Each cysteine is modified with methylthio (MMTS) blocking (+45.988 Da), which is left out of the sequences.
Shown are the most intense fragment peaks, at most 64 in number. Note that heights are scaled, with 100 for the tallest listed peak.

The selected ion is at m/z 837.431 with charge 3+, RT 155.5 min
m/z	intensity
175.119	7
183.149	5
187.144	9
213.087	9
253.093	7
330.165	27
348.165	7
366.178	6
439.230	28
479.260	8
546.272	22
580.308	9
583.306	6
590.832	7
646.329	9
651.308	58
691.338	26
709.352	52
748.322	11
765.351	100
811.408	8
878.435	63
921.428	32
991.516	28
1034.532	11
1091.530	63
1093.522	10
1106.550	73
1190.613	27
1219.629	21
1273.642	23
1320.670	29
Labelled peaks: 175.119 y1; 213.087 internal-PD; 253.093 b2; 330.165 internal-TID; 348.165 b3-18; 366.178 b3; 439.230 y3; 479.260 b4; 546.272 b10(2+); 580.308 b5; 583.306 internal-PDLGVT; 646.329 b12(2+); 651.308 y5; 691.338 b6-18; 709.352 b6; 748.322 y6-17; 765.351 y6; 878.435 y7; 921.428 b8; 991.516 y8; 1091.530 b10; 1106.550 y9; 1190.613 b11; 1219.629 y10; 1273.642 b12-18; 1320.670 y11
Candidate: HDLLTEPDLGVTIDLINPDTYR 99%
Elemental formula: C111H176N28O38
Protein match: RNA polymerase II-associated factor 1 homolog (PAF1, Q8N7H5)
Protein's organism: Homo sapiens
Observed mass: 2509.271 Da

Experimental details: The sample under study is from Homo sapiens. Conditions of this sample: strain: HEK293T; material: cells (anti-FLAG immunoprecipitate); time: 48 h after transfection; extract: glycine eluate, trypsin digest. Protease for the digest: trypsin. Peptides were fragmented with HCD and the spectra were recorded on Q Exactive.